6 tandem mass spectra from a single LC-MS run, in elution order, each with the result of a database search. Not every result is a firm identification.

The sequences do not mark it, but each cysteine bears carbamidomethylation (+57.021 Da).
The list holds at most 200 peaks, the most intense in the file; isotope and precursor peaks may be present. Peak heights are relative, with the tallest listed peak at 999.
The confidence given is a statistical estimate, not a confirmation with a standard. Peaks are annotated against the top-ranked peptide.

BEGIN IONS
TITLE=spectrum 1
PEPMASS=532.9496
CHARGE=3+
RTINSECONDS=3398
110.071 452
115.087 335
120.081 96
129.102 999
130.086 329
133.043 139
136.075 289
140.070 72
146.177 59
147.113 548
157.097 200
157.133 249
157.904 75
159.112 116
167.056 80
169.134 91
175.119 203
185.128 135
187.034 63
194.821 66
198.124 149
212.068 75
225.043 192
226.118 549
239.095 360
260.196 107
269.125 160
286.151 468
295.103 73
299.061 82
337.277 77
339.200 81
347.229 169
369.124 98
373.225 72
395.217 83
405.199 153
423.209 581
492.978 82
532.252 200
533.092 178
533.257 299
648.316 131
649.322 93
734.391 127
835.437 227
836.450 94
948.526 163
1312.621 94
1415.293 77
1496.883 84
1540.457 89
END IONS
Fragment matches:
147.113	y1 +K
260.196	y2 +L
347.229	y3 +S
734.391	y6 +QCV
835.437	y7 +T
948.526	y8 +L
286.151	b2 +ER
423.209	b3 +H
648.316	b5 +PQ
129.102	y1-H2O
130.086	y1-NH3
269.125	b2-NH3
405.199	b3-H2O
395.217	a3
198.124	int PQ-CO
226.118	int PQ
110.071	Imm-H
133.043	Imm-C(cam)
649.322	b5 isotope
Call: ERHPQLTQCVSLK as its M+1 isotope
Certainty: 99%
Elemental formula: C67H114N22O21S

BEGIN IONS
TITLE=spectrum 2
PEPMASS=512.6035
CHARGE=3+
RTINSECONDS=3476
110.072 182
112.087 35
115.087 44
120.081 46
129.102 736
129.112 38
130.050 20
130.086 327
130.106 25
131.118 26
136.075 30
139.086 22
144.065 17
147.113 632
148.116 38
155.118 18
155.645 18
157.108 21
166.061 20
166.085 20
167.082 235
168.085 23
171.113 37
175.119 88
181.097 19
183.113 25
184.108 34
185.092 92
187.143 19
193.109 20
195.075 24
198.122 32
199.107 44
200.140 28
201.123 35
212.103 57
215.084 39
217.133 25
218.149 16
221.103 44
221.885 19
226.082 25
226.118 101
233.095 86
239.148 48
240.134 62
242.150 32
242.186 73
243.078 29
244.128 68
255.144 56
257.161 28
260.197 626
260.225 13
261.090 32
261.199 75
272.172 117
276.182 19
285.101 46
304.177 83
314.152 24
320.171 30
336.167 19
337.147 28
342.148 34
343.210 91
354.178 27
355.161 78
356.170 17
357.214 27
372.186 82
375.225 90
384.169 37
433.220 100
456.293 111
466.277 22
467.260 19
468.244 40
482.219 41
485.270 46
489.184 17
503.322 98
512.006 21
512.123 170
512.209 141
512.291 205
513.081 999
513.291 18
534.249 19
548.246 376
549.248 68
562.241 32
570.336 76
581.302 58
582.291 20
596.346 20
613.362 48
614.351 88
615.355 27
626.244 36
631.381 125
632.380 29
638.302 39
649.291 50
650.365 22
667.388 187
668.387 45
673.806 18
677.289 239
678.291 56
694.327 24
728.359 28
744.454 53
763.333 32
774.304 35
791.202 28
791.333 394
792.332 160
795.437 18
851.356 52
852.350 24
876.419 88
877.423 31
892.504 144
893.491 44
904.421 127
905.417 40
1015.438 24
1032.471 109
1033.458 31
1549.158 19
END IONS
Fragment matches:
147.113	y1 +K
260.197	y2 +I
375.225	y3 +D
503.322	y4 +K
631.381	y5 +Q
304.177	b2 +RF
433.220	b3 +E
548.246	b4 +D
677.289	b5 +E
791.333	b6 +N
904.421	b7 +I
1032.471	b8 +Q
638.302	b10++ +KD
129.102	y1-H2O
130.086	y1-NH3
242.186	y2-H2O
357.214	y3-H2O
613.362	y5-H2O
614.351	y5-NH3
485.270	y8-H2O++
774.304	b6-NH3
129.112	a1
276.182	a2
649.291	a5
763.333	a6
876.419	a7
242.150	int IQ
244.128	int KD
257.161	int QK
372.186	int QKD
112.087	Imm-R-NH3
120.081	Imm-F
148.116	y1 isotope
261.199	y2 isotope
549.248	b4 isotope
615.355	y5-NH3 isotope
632.380	y5 isotope
678.291	b5 isotope
792.332	b6 isotope
877.423	a7 isotope
905.417	b7 isotope
Call: RFEDENIQKDIK as its M+1 isotope
Certainty: 99%
Elemental formula: C66H107N19O23

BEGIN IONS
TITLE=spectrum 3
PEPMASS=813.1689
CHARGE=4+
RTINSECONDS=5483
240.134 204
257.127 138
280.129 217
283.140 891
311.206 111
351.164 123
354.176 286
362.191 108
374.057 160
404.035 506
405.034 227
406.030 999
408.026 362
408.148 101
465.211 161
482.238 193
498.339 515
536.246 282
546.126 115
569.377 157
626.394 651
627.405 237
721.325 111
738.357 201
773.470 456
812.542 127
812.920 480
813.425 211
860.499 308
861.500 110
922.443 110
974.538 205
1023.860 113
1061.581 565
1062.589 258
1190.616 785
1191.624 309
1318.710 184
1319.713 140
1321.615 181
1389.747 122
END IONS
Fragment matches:
498.339	y4
569.377	y5 +A
626.394	y6 +G
773.470	y7 +F
860.499	y8 +S
974.538	y9 +N
1061.581	y10 +S
1190.616	y11 +E
1318.710	y12 +K
1389.747	y13 +A
280.129	b3-H2O
351.164	b4-H2O
465.211	b5-H2O
536.246	b6-H2O
812.920	precursor++++
240.134	int APA
283.140	int PAN
354.176	int QQP
482.238	int QQQP
861.500	y8 isotope
1062.589	y10 isotope
1191.624	y11 isotope
1319.713	y12 isotope
Call: EAPANAQQQPSRGGEPAAVAKESNSFGAPLLR as its M+1 isotope
Certainty: 90%
Elemental formula: C138H222N44O47

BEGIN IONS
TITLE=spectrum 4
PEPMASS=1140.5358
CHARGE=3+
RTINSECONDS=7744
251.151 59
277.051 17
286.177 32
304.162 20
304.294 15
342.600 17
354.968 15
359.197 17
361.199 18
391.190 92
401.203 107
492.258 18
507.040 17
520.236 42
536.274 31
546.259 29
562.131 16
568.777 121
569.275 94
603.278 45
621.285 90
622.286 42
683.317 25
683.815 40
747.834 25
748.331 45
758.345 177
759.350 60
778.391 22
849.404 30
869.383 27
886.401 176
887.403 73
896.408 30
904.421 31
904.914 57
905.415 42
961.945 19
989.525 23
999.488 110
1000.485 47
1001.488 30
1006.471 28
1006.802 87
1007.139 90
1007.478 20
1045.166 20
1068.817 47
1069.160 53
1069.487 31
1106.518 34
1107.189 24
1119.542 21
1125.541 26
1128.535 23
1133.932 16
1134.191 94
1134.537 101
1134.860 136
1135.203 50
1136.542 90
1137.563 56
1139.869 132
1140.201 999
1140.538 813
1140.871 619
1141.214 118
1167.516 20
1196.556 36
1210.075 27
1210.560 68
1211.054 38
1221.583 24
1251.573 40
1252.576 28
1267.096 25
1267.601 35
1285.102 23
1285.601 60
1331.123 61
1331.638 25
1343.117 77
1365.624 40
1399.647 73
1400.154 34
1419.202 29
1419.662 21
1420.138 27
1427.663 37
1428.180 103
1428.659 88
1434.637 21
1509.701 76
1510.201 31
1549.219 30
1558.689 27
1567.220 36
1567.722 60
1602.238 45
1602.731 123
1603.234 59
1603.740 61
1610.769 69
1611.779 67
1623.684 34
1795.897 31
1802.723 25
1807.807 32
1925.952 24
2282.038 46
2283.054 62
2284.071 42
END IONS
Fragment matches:
304.162	y2 +ER
391.190	y3 +S
520.236	y4 +E
758.345	y6 +HT
886.401	y7 +Q
999.488	y8 +L
1136.542	y9 +H
568.777	y9++
1251.573	y10 +D
683.815	y11++ +N(deam)
748.331	y12++ +E
869.383	y14++ +IE
904.914	y15++ +A
1285.601	y21++
1343.117	y22++ +D
1428.180	y24++ +GI
1509.701	y25++ +Y
1567.220	y26++ +D
1602.731	y27++ +A
1068.817	y27+++
1106.518	y28+++ +L
286.177	b3 +TLA
401.203	b4 +D
621.285	b6 +YG
849.404	b8 +ID
1610.769	b14
1210.560	b21++
1267.096	b22++ +L
1331.123	b23++ +Q
1399.647	b24++ +H
1119.542	y9-NH3
896.408	y15-NH3++
1419.662	y24-NH3++
1558.689	y26-NH3++
546.259	b5-H2O
603.278	b6-H2O
1365.624	b12-NH3
683.317	b12-NH3++
1549.219	b27-H2O++
1134.191	precursor-H2O+++
1140.201	precursor+++
251.151	int HL
569.275	y9++ isotope
622.286	b6 isotope
759.350	y6 isotope
887.403	y7 isotope
905.415	y15++ isotope
1000.485	y8 isotope
1001.488	y8 2nd isotope
1069.160	y27+++ isotope
1069.487	y27+++ 2nd isotope
1140.538	precursor+++ isotope
1140.871	precursor+++ 2nd isotope
1141.214	precursor+++ 3rd isotope
1211.054	b21++ isotope
1252.576	y10 isotope
1267.601	b22++ isotope
1400.154	b24++ isotope
1510.201	y25++ isotope
1567.722	y26++ isotope
1603.234	y27++ isotope
1603.740	y27++ 2nd isotope
1611.779	b14 isotope
Call: TLADYGIDEFTRIDAIEEN(deam)DHLQHTESER as its M+1 isotope
Certainty: 50%
Close rivals: TLADYGIDEFTRIDAIEENDHLQHTESER as its M+2 isotope - 35%
Deamidation and a 13C precursor both add about 1 Da.

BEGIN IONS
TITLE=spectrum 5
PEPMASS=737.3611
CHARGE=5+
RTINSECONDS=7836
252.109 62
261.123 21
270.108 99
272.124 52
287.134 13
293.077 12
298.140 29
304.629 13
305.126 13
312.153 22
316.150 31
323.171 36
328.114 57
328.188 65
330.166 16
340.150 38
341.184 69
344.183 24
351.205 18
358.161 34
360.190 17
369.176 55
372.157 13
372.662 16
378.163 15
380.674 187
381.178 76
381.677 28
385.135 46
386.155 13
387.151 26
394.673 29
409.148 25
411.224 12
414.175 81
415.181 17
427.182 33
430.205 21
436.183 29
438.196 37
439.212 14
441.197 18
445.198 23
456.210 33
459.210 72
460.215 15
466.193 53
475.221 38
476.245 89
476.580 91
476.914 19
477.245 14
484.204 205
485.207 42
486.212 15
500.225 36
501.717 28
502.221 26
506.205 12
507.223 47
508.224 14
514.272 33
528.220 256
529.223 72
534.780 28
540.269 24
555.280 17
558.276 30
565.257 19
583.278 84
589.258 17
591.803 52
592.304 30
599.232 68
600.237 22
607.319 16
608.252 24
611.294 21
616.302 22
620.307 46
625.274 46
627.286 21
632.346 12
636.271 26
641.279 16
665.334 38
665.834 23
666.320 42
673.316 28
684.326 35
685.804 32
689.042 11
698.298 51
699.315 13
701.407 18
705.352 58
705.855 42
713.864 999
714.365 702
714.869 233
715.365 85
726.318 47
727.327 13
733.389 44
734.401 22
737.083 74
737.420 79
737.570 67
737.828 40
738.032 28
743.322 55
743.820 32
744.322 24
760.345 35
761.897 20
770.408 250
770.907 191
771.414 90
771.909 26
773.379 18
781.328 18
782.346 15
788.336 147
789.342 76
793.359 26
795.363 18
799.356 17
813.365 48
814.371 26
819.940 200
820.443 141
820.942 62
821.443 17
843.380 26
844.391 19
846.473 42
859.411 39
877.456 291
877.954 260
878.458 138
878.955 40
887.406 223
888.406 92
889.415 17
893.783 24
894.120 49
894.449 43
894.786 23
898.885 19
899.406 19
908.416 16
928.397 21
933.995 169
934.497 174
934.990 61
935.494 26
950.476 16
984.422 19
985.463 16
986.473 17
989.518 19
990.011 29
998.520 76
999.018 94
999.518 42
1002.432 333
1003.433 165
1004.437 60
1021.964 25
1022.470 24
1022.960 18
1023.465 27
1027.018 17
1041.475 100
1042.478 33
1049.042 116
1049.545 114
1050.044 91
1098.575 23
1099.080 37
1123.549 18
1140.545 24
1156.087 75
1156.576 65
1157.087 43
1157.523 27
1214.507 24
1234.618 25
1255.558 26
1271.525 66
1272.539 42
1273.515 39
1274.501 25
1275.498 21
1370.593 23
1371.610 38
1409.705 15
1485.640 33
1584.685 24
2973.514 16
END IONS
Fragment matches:
701.407	y5
351.205	y5++
323.171	y7+++ +HE
534.780	y8++ +T
591.803	y9++ +N
665.334	y10++ +F
713.864	y11++ +P
476.245	y11+++
770.408	y12++ +L
819.940	y13++ +V
877.456	y14++ +D
933.995	y15++ +L
998.520	y16++ +E
1049.042	y17++ +T
1098.575	y18++ +V
1156.087	y19++ +D
893.783	y23+++
414.175	b3 +FEH
528.220	b4 +N
625.274	b5 +P
788.336	b6 +Y
394.673	b6++
887.406	b7 +V
1002.432	b8 +D
501.717	b8++
1214.507	b10 +PD
1271.525	b11 +G
636.271	b11++
1370.593	b12 +V
685.804	b12++
1485.640	b13 +D
743.322	b13++
1584.685	b14 +V
843.380	b15++ +T
1021.964	b18++ +ELD
287.134	y2-NH3
950.476	y7-NH3
1409.705	y11-NH3
705.352	y11-NH3++
761.897	y12-NH3++
989.518	y16-H2O++
990.011	y16-NH3++
608.252	b5-NH3
304.629	b5-NH3++
386.155	b6-NH3++
984.422	b8-H2O
898.885	b16-H2O++
500.225	a4
760.345	a6
859.411	a7
252.109	int HN
261.123	int PY
270.108	int PDG
272.124	int DGV
298.140	int DVT-H2O
312.153	int VDP
316.150	int DVT
328.114	int DPD
328.188	int LDV
330.166	int VTE
340.150	int ELD-H2O
344.183	int TEL
358.161	int ELD
360.190	int PYV
369.176	int PDGV
378.163	int YVD
385.135	int DPDG
387.151	int DGVD
427.182	int VDPD
459.210	int TELD
475.221	int PYVD
484.204	int PDGVD
726.318	int PFNTHE
415.181	b3 isotope
460.215	int TELD isotope
476.580	y11+++ isotope
476.914	y11+++ 2nd isotope
477.245	y11+++ 3rd isotope
485.207	int PDGVD isotope
486.212	int PDGVD 2nd isotope
502.221	b8++ isotope
529.223	b4 isotope
592.304	y9++ isotope
665.834	y10++ isotope
705.855	y11-NH3++ isotope
714.365	y11++ isotope
714.869	y11++ 2nd isotope
715.365	y11++ 3rd isotope
727.327	int PFNTHE isotope
743.820	b13++ isotope
744.322	b13++ 2nd isotope
770.907	y12++ isotope
771.414	y12++ 2nd isotope
771.909	y12++ 3rd isotope
789.342	b6 isotope
820.443	y13++ isotope
820.942	y13++ 2nd isotope
821.443	y13++ 3rd isotope
877.954	y14++ isotope
878.458	y14++ 2nd isotope
878.955	y14++ 3rd isotope
888.406	b7 isotope
889.415	b7 2nd isotope
894.120	y23+++ isotope
894.449	y23+++ 2nd isotope
894.786	y23+++ 3rd isotope
934.497	y15++ isotope
999.018	y16++ isotope
999.518	y16++ 2nd isotope
1003.433	b8 isotope
1004.437	b8 2nd isotope
1022.470	b18++ isotope
1049.545	y17++ isotope
1050.044	y17++ 2nd isotope
1099.080	y18++ isotope
1272.539	b11 isotope
Call: FEHNPYVDPDGVDVTELDVLPFNTHEQIRER as its M+2 isotope
Certainty: 99%
Elemental formula: C163H242N44O54

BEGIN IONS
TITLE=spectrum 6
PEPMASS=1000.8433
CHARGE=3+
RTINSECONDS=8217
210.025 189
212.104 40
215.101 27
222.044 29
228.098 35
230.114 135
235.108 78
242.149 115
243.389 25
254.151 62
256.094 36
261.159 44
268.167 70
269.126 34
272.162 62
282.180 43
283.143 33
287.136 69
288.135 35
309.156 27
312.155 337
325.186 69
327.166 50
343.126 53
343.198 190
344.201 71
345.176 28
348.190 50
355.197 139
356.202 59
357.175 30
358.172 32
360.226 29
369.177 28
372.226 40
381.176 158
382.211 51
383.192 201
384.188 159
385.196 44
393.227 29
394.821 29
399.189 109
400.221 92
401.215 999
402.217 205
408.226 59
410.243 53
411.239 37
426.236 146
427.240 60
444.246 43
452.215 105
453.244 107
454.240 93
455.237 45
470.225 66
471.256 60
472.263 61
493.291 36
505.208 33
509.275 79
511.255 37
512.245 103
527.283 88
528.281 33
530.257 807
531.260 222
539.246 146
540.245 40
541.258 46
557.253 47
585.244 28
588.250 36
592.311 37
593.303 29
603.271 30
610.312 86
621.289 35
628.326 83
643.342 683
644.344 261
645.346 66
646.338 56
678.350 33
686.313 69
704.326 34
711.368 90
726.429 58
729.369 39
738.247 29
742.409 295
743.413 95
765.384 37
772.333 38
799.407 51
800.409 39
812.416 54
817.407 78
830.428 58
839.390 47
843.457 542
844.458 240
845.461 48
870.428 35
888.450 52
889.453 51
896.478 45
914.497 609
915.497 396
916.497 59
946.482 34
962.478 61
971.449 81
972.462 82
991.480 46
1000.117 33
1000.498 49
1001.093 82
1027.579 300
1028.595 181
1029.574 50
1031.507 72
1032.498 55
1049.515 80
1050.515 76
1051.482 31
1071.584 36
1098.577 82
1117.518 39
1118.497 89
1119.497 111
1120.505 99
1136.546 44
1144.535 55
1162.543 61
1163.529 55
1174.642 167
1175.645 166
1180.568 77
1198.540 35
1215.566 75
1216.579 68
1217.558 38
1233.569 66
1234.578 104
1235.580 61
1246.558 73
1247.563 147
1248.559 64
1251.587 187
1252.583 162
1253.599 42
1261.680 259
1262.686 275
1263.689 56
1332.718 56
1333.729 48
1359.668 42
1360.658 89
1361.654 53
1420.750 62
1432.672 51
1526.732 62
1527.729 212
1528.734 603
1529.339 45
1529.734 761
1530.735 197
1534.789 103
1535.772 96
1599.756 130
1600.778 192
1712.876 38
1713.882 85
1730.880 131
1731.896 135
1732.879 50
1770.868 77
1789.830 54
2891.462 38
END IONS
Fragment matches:
401.215	y3 +PER
530.257	y4 +E
643.342	y5 +L
742.409	y6 +V
843.457	y7 +T
914.497	y8 +A
1027.579	y9 +L
1174.642	y10 +F
1261.680	y11 +S
1332.718	y12 +A
1534.789	y14 +DS
242.149	b3 +AAV
343.198	b4 +T
444.246	b5 +T
646.338	b7 +TT
962.478	b10 +TTN
1049.515	b11 +S
1251.587	b13 +MA
287.136	y2-NH3
384.188	y3-NH3
512.245	y4-H2O
896.478	y8-H2O
325.186	b4-H2O
426.236	b5-H2O
527.283	b6-H2O
628.326	b7-H2O
830.428	b9-H2O
1031.507	b11-H2O
1162.543	b12-H2O
1163.529	b12-NH3
1233.569	b13-H2O
215.101	int VD
235.108	int SF
254.151	int AVT-H2O
261.159	int FL
272.162	int AVT
348.190	int SFL
399.189	int AP(ox)VD
344.201	b4 isotope
385.196	y3-NH3 isotope
402.217	y3 isotope
427.240	b5-H2O isotope
528.281	b6-H2O isotope
531.260	y4 isotope
644.344	y5 isotope
645.346	y5 2nd isotope
743.413	y6 isotope
844.458	y7 isotope
845.461	y7 2nd isotope
915.497	y8 isotope
916.497	y8 2nd isotope
1050.515	b11 isotope
1175.645	y10 isotope
1234.578	b13-H2O isotope
1235.580	b13-H2O 2nd isotope
1252.583	b13 isotope
1262.686	y11 isotope
1263.689	y11 2nd isotope
1333.729	y12 isotope
Call: AAVTTTTTTNSMAP(ox)VDSASFLATVLEPER as its M+3 isotope
Certainty: 45%
Close rivals: AAVTTTTTTNSM(ox)APVDSASFLATVLEPER as its M+3 isotope - 40%
Same sequence; the site is what is uncertain.

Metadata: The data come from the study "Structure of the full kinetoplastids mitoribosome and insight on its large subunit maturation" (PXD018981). The study's record names Leishmania tarentolae and Trypanosoma cruzi cruzi. Peptides were produced with trypsin as the protease. Setup: Q Exactive, HCD.